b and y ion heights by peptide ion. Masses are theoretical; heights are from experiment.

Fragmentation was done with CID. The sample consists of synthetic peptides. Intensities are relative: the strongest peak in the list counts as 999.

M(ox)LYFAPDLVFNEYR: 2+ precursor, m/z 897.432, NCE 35
261.1267 <20> <b2>
338.1823 <20> <y2>
424.1901 <170> <b3>
467.2249 <20> <y3>
571.2585 <60> <b4>
581.2678 <50> <y4>
642.2956 <220> <b5>
728.3362 <190> <y5>
767.3723 <50> <y12++>
827.4046 <80> <y6>
854.3753 <20> <b7>
940.4887 <40> <y7>
967.4594 <40> <b8>
1055.5156 <20> <y8>
1066.5278 <100> <b9>
1152.5684 <999> <y9>
1213.5962 <30> <b10>
1223.6055 <350> <y10>
1327.6392 <10> <b11>
1370.6740 <290> <y11>
1456.6818 <20> <b12>
1533.7373 <80> <y12>
1619.7450 <10> <b13>

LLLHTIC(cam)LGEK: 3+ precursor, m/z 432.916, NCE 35
223.6341 <30> <y4++>
227.1754 <160> <b2>
303.6494 <20> <y5++>
333.1768 <40> <y3>
346.2287 <30> <b6++>
410.7153 <20> <y7++>
446.2609 <40> <y4>
477.3184 <10> <b4>
479.2448 <50> <y8++>
535.7868 <999> <y9++>
578.3661 <10> <b5>
592.3288 <270> <y10++>
606.2916 <100> <y5>
691.4501 <10> <b6>
719.3756 <20> <y6>
820.4233 <50> <y7>

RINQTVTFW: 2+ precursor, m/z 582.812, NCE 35
205.0972 <400> <y1>
270.1924 <10> <b2>
352.1656 <380> <y2>
384.2354 <20> <b3>
407.2325 <30> <b7++>
453.2133 <559> <y3>
480.7667 <120> <b8++>
512.2939 <70> <b4>
552.2817 <70> <y4>
613.3416 <50> <b5>
653.3293 <50> <y5>
712.4100 <999> <b6>
813.4577 <450> <b7>
895.4308 <10> <y7>
960.5261 <999> <b8>

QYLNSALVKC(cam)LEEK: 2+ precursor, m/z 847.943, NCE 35
276.1554 <195> <y2>
292.1292 <65> <b2>
405.1980 <217> <y3>
453.2417 <43> <y7++>
518.2820 <152> <y4>
519.2562 <65> <b4>
545.3022 <87> <y9++>
588.8183 <217> <y10++>
606.2882 <43> <b5>
645.8474 <174> <b11++>
677.3253 <130> <b6>
678.3127 <652> <y5>
702.3818 <326> <y12++>
710.3687 <43> <b12++>
774.8900 <369> <b13++>
783.9135 <543> <y13++>
790.4094 <195> <b7>
806.4077 <999> <y6>
889.4778 <87> <b8>
905.4761 <608> <y7>
1017.5728 <87> <b9>
1018.5601 <500> <y8>
1089.5973 <369> <y9>
1176.6293 <348> <y10>
1177.6034 <174> <b10>
1290.6722 <478> <y11>
1403.7562 <239> <y12>
1419.7301 <282> <b12>
1548.7727 <109> <b13>

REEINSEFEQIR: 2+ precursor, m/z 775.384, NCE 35
286.1510 <130> <b2>
415.1936 <348> <b3>
416.2616 <521> <y3>
511.7487 <87> <y8++>
528.2776 <174> <b4>
545.3042 <130> <y4>
631.7860 <43> <b10++>
642.3206 <217> <b5>
688.3281 <43> <b11++>
692.3726 <739> <y5>
729.3526 <130> <b6>
821.4152 <87> <y6>
858.3952 <869> <b7>
908.4472 <348> <y7>
1005.4636 <434> <b8>
1022.4902 <217> <y8>
1134.5062 <782> <b9>
1135.5742 <999> <y9>
1262.5648 <434> <b10>
1264.6168 <348> <y10>
1375.6488 <478> <b11>
1393.6594 <304> <y11>

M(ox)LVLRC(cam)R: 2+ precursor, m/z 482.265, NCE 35
175.1190 <143> <y1>
395.2091 <71> <b6++>
473.2792 <999> <b4>
789.4109 <143> <b6>

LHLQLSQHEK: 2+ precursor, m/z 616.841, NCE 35
251.1503 <460> <b2>
276.1554 <30> <y2>
303.1921 <50> <b5++>
364.2343 <280> <b3>
413.2143 <90> <y3>
479.2669 <40> <b8++>
492.2929 <150> <b4>
541.2729 <120> <y4>
543.7881 <230> <b9++>
560.2989 <579> <y9++>
605.3770 <180> <b5>
628.3049 <240> <y5>
692.4090 <40> <b6>
741.3890 <220> <y6>
820.4676 <70> <b7>
869.4476 <360> <y7>
957.5265 <110> <b8>
982.5316 <999> <y8>
1086.5691 <70> <b9>

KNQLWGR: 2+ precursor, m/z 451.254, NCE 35
175.1190 <40> <y1>
232.1404 <80> <y2>
242.6475 <30> <b4++>
243.1452 <60> <b2>
330.1848 <20> <y5++>
364.1979 <10> <b6++>
371.2037 <30> <b3>
387.2063 <30> <y6++>
418.2197 <210> <y3>
484.2878 <30> <b4>
531.3038 <180> <y4>
659.3624 <300> <y5>
670.3671 <30> <b5>
727.3886 <20> <b6>
773.4053 <999> <y6>

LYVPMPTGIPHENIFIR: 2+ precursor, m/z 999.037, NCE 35
435.2714 <20> <y3>
513.2800 <10> <y8++>
569.8220 <20> <y9++>
598.3328 <30> <y10++>
604.3163 <20> <b5>
662.3984 <30> <y5>
697.3830 <170> <y12++>
762.9032 <20> <y13++>
791.4410 <20> <y6>
802.4167 <50> <b7>
811.4296 <999> <y14++>
860.9638 <200> <y15++>
928.4999 <20> <y7>
942.4955 <10> <y16++>
972.5223 <120> <b9>
1025.5527 <569> <y8>
1138.6367 <20> <y9>
1195.6582 <40> <y10>
1206.6340 <10> <b11>
1296.7059 <10> <y11>
1335.6765 <20> <b12>
1393.7587 <190> <y12>
1524.7992 <10> <y13>
1562.8036 <10> <b14>
1621.8519 <110> <y14>
1822.9561 <10> <b16>

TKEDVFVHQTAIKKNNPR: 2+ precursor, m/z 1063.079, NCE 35
359.1925 <10> <b3>
386.2146 <70> <y3>
474.2195 <80> <b4>
500.2576 <160> <y4>
573.2878 <80> <b5>
628.3525 <410> <y5>
628.8171 <60> <b11++>
653.8705 <110> <y11++>
685.3591 <20> <b12++>
703.4048 <90> <y12++>
720.3563 <130> <b6>
756.4475 <649> <y6>
776.9390 <220> <y13++>
819.4247 <340> <b7>
826.4732 <999> <y14++>
869.5316 <260> <y7>
870.4756 <80> <b15++>
883.9866 <470> <y15++>
927.4971 <30> <b16++>
940.5687 <350> <y8>
948.5079 <210> <y16++>
956.4836 <529> <b8>
1012.5554 <90> <y17++>
1041.6163 <809> <y9>

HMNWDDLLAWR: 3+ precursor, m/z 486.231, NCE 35
175.1190 <40> <y1>
273.1634 <160> <y4++>
329.7054 <70> <y5++>
342.6316 <40> <b5++>
361.1983 <260> <y2>
383.1496 <30> <b3>
387.2189 <30> <y6++>
400.1451 <60> <b6++>
432.2354 <999> <y3>
444.7323 <10> <y7++>
456.6871 <569> <b7++>
513.2291 <909> <b8++>
537.7720 <10> <y8++>
545.3195 <559> <y4>
548.7477 <440> <b9++>
569.2289 <20> <b4>
641.7873 <60> <b10++>
658.4035 <40> <y5>
684.2559 <40> <b5>
773.4304 <40> <y6>
799.2828 <300> <b6>
912.3669 <340> <b7>